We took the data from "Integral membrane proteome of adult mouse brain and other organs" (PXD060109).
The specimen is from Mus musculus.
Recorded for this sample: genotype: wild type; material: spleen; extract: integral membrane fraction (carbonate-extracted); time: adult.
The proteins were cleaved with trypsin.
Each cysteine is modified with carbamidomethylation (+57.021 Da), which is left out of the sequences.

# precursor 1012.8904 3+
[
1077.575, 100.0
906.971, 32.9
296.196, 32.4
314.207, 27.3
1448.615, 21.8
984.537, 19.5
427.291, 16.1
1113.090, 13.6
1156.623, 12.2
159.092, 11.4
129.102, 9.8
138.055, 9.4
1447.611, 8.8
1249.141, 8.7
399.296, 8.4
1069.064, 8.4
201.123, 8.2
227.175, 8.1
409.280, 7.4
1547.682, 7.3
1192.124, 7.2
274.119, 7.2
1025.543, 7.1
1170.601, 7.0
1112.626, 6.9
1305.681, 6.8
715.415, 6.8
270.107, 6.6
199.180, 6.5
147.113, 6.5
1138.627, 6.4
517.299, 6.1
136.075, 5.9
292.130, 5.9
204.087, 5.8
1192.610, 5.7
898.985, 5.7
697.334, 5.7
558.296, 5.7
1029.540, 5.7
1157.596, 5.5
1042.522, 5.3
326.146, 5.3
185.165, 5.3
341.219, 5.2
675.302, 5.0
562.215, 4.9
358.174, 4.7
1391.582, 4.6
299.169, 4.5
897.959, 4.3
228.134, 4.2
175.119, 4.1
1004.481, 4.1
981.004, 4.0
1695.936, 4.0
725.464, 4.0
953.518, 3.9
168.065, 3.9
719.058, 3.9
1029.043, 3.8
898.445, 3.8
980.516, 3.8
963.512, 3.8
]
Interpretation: ISIIINASAPPYTVQNELKPEQIEQLK (high, 99%)
Modified residues: none; Calculated mass: 3035.6543 Da; Mass error: -1.6 ppm; Intensity explained: 61%; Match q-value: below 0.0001; Observed mass: 3035.649 Da
Assignments: y1 +K at 147.113 | y4 +EQL at 517.299 | y8 at 984.537 | y9 +K at 1112.626 | y14 at 1695.936 | y15^2 +T at 898.985 | y16^2 +Y at 980.516 | y17^2 +P at 1029.043 | y18^2 +P at 1077.575 | y19^2 +A at 1113.090 | y20^2 +S at 1156.623 | y21^2 +A at 1192.124 | y22^2 +N at 1249.141 | y23^2 +I at 1305.681 | b2 +IS at 201.123 | b3 +I at 314.207 | b4 +I at 427.291 | b7 +INA at 725.464 | y1-18 at 129.102 | y18-17^2 at 1069.064 | b3-18 at 296.196 | b4-18 at 409.280 | a4 at 399.296 | int(II-28) at 199.180 | int(II) at 227.175 | int(IN) at 228.134 | int(INA) at 299.169 | int(IIN) at 341.219 | int(PPY) at 358.174 | immonium Y at 136.075 | y17^2 M+1 at 1029.540